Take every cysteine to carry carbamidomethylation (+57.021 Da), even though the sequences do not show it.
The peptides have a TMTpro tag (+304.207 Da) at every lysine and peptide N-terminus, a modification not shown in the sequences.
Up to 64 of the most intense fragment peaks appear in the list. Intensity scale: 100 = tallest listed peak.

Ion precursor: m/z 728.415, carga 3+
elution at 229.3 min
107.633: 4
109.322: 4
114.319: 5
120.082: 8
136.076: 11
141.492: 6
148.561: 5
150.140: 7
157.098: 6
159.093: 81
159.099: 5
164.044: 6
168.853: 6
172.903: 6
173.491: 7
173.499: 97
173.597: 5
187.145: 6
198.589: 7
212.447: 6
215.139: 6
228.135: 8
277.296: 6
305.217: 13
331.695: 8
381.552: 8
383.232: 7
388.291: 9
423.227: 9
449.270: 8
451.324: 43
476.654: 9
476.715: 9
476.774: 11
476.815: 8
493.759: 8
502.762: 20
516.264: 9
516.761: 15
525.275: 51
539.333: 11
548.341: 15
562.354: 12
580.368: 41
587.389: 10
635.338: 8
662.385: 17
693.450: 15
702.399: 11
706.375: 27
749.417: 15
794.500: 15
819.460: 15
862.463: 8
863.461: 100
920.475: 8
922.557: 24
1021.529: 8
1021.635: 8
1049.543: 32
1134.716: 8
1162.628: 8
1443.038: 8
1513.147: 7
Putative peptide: GSVNSNWIVGATLEK
P(correct): 0.99
Modifications: only the fixed ones
Elemental formula: C85[13C]14H161N21[15N]4O29
Calculated mass: 2182.2243 Da
Explained intensity: 49%
Cleavages seen: 12 of 14
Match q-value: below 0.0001
Source protein: Mitochondrial import receptor subunit TOM40 homolog (Tomm40, Q9QYA2)
Position in protein: 316-330
Order taken from the database: G1-S2, G10-A11
Labelled peaks:
107.633: 4 unassigned
109.322: 4 unassigned
114.319: 5 unassigned
120.082: 8 unassigned
136.076: 11 unassigned
141.492: 6 unassigned
148.561: 5 unassigned
150.140: 7 unassigned
157.098: 6 int VG
159.093: 81 imm(W)
159.099: 5 unassigned
164.044: 6 unassigned
168.853: 6 unassigned
172.903: 6 unassigned
173.491: 7 unassigned
173.499: 97 unassigned
173.597: 5 unassigned
187.145: 6 int TL-CO
198.589: 7 unassigned
212.447: 6 unassigned
215.139: 6 int TL
228.135: 8 int VGA
277.296: 6 unassigned
305.217: 13 tag ion
331.695: 8 unassigned
381.552: 8 unassigned
383.232: 7 unassigned
388.291: 9 unassigned
423.227: 9 unassigned
449.270: 8 b2
451.324: 43 y1
476.654: 9 unassigned
476.715: 9 unassigned
476.774: 11 unassigned
476.815: 8 unassigned
493.759: 8 unassigned
502.762: 20 unassigned
516.264: 9 unassigned
516.761: 15 unassigned
525.275: 51 unassigned
539.333: 11 unassigned
548.341: 15 b3
562.354: 12 y2-H2O
580.368: 41 y2
587.389: 10 unassigned
635.338: 8 unassigned
662.385: 17 b4
693.450: 15 y3
702.399: 11 unassigned
706.375: 27 unassigned
749.417: 15 b5
794.500: 15 y4
819.460: 15 unassigned
862.463: 8 unassigned
863.461: 100 b6
920.475: 8 unassigned
922.557: 24 y6
1021.529: 8 unassigned
1021.635: 8 y7
1049.543: 32 b7
1134.716: 8 y8
1162.628: 8 b8
1443.038: 8 unassigned
1513.147: 7 unassigned

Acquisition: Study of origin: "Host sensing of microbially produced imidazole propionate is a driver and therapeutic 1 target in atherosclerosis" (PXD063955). organism=Mus musculus. Cleaved with trypsin. Instrument used: Orbitrap Fusion. Fragmentation used: HCD.